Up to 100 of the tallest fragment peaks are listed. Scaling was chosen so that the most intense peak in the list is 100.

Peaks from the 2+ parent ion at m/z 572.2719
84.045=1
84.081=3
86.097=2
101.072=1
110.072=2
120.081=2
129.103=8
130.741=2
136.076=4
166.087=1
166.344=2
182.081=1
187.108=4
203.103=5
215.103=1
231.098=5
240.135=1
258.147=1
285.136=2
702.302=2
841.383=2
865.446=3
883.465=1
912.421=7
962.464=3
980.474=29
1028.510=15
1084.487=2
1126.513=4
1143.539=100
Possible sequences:
* DVARFCNRY - confident
PTMs: none | Formula: C49H74N16O14S | Monoisotopic mass: 1142.5291 Da | Mass error: +0.1 ppm | Share of listed intensity explained: 65% | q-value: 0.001 | Source protein: U5 small nuclear ribonucleoprotein 200 kDa helicase (SNRNP200, O75643) | Residues: 2006-2014 | Protein's organism: Homo sapiens | Stretches of unproven order: A3-R4, F5-R8
Annotation: 182.081 is y1, 702.302 is y5, 1028.510 is y8, 215.103 is b2, 962.464 is b8, 841.383 is y6-NH3, 912.421 is y7-NH3, 187.108 is a2, 258.147 is a3, 1143.539 is precursor, 120.081 is imm F, 136.076 is imm Y

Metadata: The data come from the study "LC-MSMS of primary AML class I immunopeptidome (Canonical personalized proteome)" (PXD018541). The sample was prepared from Homo sapiens. Conditions of this sample: material: xenograft tumor from NSG mouse; clinical group: acute myeloid leukemia; extract: MHC class I peptides. Keep in mind that nobody digested this sample with a protease before measuring it. MS/MS acquired on Q Exactive HF.